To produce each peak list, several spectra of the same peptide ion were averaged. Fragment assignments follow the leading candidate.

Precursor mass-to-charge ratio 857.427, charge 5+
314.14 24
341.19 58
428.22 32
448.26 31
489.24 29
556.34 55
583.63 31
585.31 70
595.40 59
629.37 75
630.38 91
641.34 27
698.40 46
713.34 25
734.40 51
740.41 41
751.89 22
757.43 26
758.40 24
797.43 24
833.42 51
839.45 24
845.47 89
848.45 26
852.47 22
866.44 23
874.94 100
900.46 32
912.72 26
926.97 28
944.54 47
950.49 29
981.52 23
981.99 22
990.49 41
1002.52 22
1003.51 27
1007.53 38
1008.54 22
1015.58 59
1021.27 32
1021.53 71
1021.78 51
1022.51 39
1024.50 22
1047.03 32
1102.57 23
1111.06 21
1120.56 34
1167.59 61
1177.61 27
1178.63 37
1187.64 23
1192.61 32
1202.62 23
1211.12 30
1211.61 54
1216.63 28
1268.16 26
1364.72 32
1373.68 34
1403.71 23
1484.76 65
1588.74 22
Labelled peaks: 448.26 = y(4) | 585.31 = y(5) | 698.40 = y(6) | 845.47 = y(7) | 944.54 = y(8) | 1015.58 = y(9) | 1178.63 = y(10) | 1364.72 = y(12) | 874.94 = y(16)²⁺ | 583.63 = y(16)³⁺ | 1216.63 = y(33)³⁺ | 713.34 = b(13)²⁺ | 1047.03 = b(19)²⁺ | 1211.61 = b(22)²⁺ | 1268.16 = b(23)²⁺ | 341.19 = y(6)-NH3²⁺ | 866.44 = y(16)-NH3²⁺ | 314.14 = int(PTD)
ID: SLGYSKPQTQGDYAIAQHFLTN[Deamidated]LPTDAGEYAVFLHATTR [0.90]
PTMs: deamidation on N22
Backbone bonds with an ion: 13 of 38
Taxon: Escherichia coli
Stretches of unproven order: S1-K6, P7-Y13, A14-F19, L20-N22, P24-A27, G28-E29, A36-R39

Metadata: The origin of the sample is Escherichia coli. Fragmentation: HCD.